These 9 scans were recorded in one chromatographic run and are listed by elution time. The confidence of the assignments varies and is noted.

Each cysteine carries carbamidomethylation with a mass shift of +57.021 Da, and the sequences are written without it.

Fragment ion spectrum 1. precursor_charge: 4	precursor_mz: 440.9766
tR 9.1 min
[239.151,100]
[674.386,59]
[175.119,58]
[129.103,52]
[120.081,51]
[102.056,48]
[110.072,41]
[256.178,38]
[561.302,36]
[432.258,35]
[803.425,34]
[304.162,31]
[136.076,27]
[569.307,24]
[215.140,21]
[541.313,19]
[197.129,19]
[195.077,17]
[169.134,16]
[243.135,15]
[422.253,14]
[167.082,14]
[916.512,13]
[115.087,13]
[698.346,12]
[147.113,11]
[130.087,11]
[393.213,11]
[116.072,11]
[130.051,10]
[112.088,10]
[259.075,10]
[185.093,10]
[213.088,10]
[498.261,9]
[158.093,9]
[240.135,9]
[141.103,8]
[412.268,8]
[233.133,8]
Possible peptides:
1. VRPSEEM[Oxidation]LELEKER, 99%
Neutral mass: 1759.877 Da
Peak labels:
175.119,y1
304.162,y2
432.258,y3
561.302,y4
674.386,y5
803.425,y6
916.512,y7
256.178,b2
569.307,b5
698.346,b6
158.093,y1-NH3
393.213,y6-H2O 2+
239.151,b2-NH3
422.253,b4-H2O
541.313,a5
167.082,internal PS-H2O
185.093,internal PS
215.140,internal LE-CO
243.135,internal LE
102.056,Imm-E
112.088,Imm-R-NH3

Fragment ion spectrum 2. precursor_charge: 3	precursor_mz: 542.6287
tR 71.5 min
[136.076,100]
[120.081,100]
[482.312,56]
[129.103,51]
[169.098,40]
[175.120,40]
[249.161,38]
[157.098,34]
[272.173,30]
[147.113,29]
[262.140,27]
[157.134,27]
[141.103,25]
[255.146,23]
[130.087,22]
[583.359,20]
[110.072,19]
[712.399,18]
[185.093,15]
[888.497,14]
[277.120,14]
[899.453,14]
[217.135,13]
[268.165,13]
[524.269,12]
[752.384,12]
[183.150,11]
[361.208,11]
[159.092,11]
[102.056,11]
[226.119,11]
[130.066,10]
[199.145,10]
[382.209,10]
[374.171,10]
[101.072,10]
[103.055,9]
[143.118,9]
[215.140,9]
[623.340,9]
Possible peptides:
1. LYPAVNQQETPLPR, 90%
Neutral mass: 1624.864 Da
Peak labels:
175.120,y1
272.173,y2
482.312,y4
583.359,y5
712.399,y6
255.146,y2-NH3
249.161,a2
268.165,internal PAV
382.209,internal PAVN
101.072,Imm-Q
102.056,Imm-E
136.076,Imm-Y

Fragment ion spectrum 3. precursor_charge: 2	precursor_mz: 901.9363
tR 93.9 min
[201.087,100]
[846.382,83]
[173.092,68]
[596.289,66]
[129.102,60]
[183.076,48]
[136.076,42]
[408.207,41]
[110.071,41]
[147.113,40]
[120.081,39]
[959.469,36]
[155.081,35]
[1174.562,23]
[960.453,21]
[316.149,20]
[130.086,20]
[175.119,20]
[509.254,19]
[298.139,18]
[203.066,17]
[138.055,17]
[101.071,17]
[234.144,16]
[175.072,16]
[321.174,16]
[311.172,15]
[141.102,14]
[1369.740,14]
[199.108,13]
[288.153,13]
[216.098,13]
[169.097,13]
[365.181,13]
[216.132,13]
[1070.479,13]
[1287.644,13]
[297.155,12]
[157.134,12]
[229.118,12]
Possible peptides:
1. EALN[Deamidated]SLSQLSYSTSSSK, 95%
Neutral mass: 1801.858 Da
Peak labels:
147.113,y1
234.144,y2
321.174,y3
408.207,y4
509.254,y5
596.289,y6
846.382,y8
959.469,y9
1174.562,y11
1287.644,y12
201.087,b2
129.102,y1-H2O
130.086,y1-NH3
216.132,y2-H2O
183.076,b2-H2O
173.092,a2
175.072,internal SS
203.066,internal N[Deamidated]S
216.098,internal SQ
229.118,internal LN[Deamidated]
288.153,internal SLS
298.139,internal LN[Deamidated]S-H2O
316.149,internal LN[Deamidated]S
101.071,Imm-Q
136.076,Imm-Y

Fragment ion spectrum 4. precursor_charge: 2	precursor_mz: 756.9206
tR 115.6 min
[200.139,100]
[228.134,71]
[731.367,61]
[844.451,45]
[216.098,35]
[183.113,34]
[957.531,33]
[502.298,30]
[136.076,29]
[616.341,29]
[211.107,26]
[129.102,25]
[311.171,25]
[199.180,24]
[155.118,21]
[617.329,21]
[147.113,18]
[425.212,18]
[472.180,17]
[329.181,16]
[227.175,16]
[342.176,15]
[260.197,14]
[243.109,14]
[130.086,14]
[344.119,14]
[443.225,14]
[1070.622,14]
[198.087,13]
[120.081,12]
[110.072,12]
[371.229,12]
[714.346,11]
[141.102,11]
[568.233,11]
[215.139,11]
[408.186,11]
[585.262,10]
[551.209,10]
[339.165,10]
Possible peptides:
1. NLNTLLLN[Deamidated]NNQIK, 50%
2. NLNTLLLNN[Deamidated]NQIK, 40%
Neutral mass: 1511.827 Da
Peak labels (best match):
147.113,y1
260.197,y2
502.298,y4
616.341,y5
731.367,y6
844.451,y7
957.531,y8
1070.622,y9
228.134,b2
342.176,b3
443.225,b4
129.102,y1-H2O
130.086,y1-NH3
371.229,y3-NH3
714.346,y6-NH3
211.107,b2-NH3
425.212,b4-H2O
200.139,a2
198.087,internal NT-H2O
199.180,internal LL-CO
215.139,internal TL
216.098,internal NT
227.175,internal LL
243.109,internal NQ
311.171,internal LNT-H2O
329.181,internal LNT
344.119,internal N[Deamidated]NN
472.180,internal N[Deamidated]NNQ

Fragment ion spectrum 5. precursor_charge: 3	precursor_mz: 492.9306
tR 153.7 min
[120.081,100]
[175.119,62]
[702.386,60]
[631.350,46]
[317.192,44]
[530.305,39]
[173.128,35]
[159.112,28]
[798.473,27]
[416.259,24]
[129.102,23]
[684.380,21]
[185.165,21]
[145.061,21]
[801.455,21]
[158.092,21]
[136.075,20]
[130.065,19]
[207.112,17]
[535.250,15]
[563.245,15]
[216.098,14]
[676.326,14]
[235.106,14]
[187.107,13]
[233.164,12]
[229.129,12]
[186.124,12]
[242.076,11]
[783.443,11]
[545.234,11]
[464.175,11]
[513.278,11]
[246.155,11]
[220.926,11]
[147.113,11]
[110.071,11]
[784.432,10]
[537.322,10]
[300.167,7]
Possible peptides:
1. N[Deamidated]GSFGVLVATNVAAR, 99%
Neutral mass: 1475.770 Da
Peak labels:
175.119,y1
246.155,y2
317.192,y3
416.259,y4
530.305,y5
631.350,y6
702.386,y7
801.455,y8
464.175,b5
563.245,b6
676.326,b7
158.092,y1-NH3
229.129,y2-NH3
300.167,y3-NH3
513.278,y5-NH3
684.380,y7-H2O
783.443,y8-H2O
784.432,y8-NH3
242.076,b3-H2O
545.234,b6-H2O
145.061,a2
535.250,a6
207.112,internal SF-CO
216.098,internal TN
235.106,internal SF
120.081,Imm-F

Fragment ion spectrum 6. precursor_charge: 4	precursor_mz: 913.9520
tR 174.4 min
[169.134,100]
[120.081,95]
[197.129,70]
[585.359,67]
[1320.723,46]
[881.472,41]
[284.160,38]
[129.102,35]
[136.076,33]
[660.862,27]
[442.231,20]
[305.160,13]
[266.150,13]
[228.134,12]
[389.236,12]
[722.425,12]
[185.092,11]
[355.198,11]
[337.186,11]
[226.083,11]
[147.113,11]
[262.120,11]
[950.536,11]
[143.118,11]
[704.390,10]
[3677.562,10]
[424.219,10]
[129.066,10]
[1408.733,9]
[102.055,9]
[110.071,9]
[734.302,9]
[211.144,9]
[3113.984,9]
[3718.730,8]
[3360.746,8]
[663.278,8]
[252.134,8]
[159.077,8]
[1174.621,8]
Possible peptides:
1. GAGFNQNN[Deamidated]GAGSENFGLGVVPVSASPSSVEVHPVLEK, 45%
2. GAGFNQNNGAGSEN[Deamidated]FGLGVVPVSASPSSVEVHPVLEK, 10%
3. GAGFNQN[Deamidated]NGAGSENFGLGVVPVSASPSSVEVHPVLEK, 10%
4. GAGFN[Deamidated]QNNGAGSENFGLGVVPVSASPSSVEVHPVLEK, 10%
Neutral mass: 3651.779 Da
Peak labels (best match):
147.113,y1
389.236,y3
585.359,y5
722.425,y6
950.536,y8
1320.723,y12
660.862,y12 2+
704.390,y13 2+
881.472,y17 2+
129.066,b2
129.102,y1-H2O
159.077,internal SA
169.134,internal VP-CO
185.092,internal SP
197.129,internal VP
228.134,internal GLG
262.120,internal FN
266.150,internal PVS-H2O
284.160,internal PVS
355.198,internal PVSA
442.231,internal PVSAS
102.055,Imm-E
110.071,Imm-H
120.081,Imm-F

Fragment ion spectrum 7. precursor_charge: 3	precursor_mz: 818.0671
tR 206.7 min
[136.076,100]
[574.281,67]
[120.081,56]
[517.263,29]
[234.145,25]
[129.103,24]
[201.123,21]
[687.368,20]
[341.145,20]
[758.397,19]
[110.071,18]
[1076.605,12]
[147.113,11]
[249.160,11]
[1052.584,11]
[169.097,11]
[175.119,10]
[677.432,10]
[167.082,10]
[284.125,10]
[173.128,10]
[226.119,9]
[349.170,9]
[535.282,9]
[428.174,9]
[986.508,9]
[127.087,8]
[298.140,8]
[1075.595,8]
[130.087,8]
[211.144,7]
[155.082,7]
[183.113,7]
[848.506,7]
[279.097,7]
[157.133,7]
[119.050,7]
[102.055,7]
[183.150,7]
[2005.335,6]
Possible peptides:
1. YLDSLGNPSAN[Deamidated]GLYDLALGPADSK, 75%
2. YLDSLGN[Deamidated]PSANGLYDLALGPADSK, 15%
Neutral mass: 2451.179 Da
Peak labels (best match):
147.113,y1
234.145,y2
349.170,y3
517.263,y5
574.281,y6
687.368,y7
758.397,y8
986.508,y10
129.103,y1-H2O
130.087,y1-NH3
249.160,a2
127.087,internal GP-CO
155.082,internal GP
169.097,internal PA
173.128,internal SL-CO
183.113,internal SL-H2O
201.123,internal SL
226.119,internal GPA
279.097,internal YD
284.125,internal PAD
341.145,internal GPAD
428.174,internal PSAN[Deamidated]G
136.076,Imm-Y

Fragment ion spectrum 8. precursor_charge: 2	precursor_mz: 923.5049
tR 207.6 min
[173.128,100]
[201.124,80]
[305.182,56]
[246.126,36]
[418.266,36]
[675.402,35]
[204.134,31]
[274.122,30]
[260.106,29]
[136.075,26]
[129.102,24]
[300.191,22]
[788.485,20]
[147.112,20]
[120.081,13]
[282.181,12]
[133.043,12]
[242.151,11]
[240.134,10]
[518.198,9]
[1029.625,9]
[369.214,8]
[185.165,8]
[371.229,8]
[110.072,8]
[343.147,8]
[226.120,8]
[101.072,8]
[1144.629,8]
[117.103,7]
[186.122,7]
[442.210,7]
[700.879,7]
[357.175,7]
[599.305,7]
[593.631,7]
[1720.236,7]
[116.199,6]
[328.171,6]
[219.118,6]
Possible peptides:
1. SIVCLEDLQIGTVLTGK, 99%
Neutral mass: 1844.995 Da
Peak labels:
147.112,y1
204.134,y2
305.182,y3
418.266,y4
675.402,y7
788.485,y8
1029.625,y10
201.124,b2
300.191,b3
129.102,y1-H2O
186.122,y2-H2O
282.181,b3-H2O
442.210,b4-H2O
173.128,a2
242.151,internal LQ
246.126,internal CL-CO
260.106,internal VC
274.122,internal CL
357.175,internal DLQ
371.229,internal IGTV
101.072,Imm-Q
133.043,Imm-C(cam)

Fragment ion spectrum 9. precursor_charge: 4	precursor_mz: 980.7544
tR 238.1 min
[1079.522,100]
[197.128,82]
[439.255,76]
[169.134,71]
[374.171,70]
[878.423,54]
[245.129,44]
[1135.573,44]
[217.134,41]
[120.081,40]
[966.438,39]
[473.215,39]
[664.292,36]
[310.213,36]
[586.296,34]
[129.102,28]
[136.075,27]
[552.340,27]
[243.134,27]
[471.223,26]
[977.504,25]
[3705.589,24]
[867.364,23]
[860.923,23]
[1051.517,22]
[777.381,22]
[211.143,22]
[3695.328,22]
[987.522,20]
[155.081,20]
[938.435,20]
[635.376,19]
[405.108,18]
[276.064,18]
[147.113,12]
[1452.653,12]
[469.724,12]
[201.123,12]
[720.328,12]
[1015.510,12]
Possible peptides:
1. YGIRDDM[Oxidation]VLPFEPVPVIEIPGFGNLSAVTICDELK, 90%
Neutral mass: 3918.988 Da
Peak labels:
147.113,y1
664.292,y5
777.381,y6
878.423,y7
977.504,y8
1135.573,y10
860.923,y16 2+
720.328,b6
867.364,b7
966.438,b8
1079.522,b9
129.102,y1-H2O
938.435,a8
1051.517,a9
310.213,internal VLP
374.171,internal PFE
405.108,internal CDE
439.255,internal PVIE
471.223,internal PFEP
473.215,internal PGFGN
552.340,internal PVIEI
586.296,internal PGFGNL
635.376,internal PVPVIE
120.081,Imm-F
136.075,Imm-Y

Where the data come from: This one is from Homo sapiens. Sample conditions: strain: HUVEC (primary human umbilical vein endothelial cells); material: endothelial cells; treatment: interleukin 1-beta; extract: nuclear protein fraction; method: label-free DDA, Q Exactive. Protease used: trypsin. Fragmentation method: HCD.